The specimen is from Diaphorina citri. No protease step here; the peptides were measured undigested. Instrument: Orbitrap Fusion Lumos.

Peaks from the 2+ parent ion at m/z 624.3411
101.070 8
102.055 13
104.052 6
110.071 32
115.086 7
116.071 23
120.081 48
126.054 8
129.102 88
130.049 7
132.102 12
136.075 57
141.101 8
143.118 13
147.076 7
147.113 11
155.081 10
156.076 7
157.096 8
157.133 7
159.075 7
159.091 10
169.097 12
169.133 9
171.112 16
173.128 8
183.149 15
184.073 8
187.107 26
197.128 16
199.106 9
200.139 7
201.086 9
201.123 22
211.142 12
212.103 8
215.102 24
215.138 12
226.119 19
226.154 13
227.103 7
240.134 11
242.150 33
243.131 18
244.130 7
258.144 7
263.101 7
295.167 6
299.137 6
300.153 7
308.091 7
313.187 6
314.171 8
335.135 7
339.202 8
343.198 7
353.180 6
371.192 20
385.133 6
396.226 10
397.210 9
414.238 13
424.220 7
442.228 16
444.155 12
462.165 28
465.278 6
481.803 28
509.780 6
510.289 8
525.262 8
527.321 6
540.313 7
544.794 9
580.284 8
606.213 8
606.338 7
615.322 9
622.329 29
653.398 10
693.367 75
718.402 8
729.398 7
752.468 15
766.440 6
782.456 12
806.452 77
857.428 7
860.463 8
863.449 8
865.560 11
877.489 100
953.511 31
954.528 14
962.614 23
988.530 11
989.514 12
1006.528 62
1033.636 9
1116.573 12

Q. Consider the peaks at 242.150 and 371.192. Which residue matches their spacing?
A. For a gap of 129.042, the match is glutamate (E), with residue mass 129.043.

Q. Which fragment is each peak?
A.
| m/z | ion |
|---|---|
| 101.070 | a2 |
| 102.055 | imm. E |
| 132.102 | y1 |
| 136.075 | imm. Y |
| 242.150 | b3 |
| 295.167 | y2 |
| 300.153 | internal-GLE |
| 314.171 | internal-LEA |
| 335.135 | internal-NGY |
| 343.198 | a4 |
| 353.180 | b4-H2O |
| 371.192 | b4 |
| 424.220 | b5-H2O |
| 442.228 | b5 |
| 622.329 | y5 |
| 693.367 | y6 |
| 782.456 | b8 |
| 806.452 | y7 |
| 860.463 | y8-NH3 |
| 877.489 | y8 |
| 953.511 | b10 |
| 1006.528 | y9 |
| 1116.573 | b11 |

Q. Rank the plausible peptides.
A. AGLEALARNGYL - high, 99%

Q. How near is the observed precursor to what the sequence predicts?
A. The calculated value is m/z 624.3408, and the resulting error is +0.5 ppm.

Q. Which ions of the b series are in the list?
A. b3, b4, b5, b8, b10 and b11.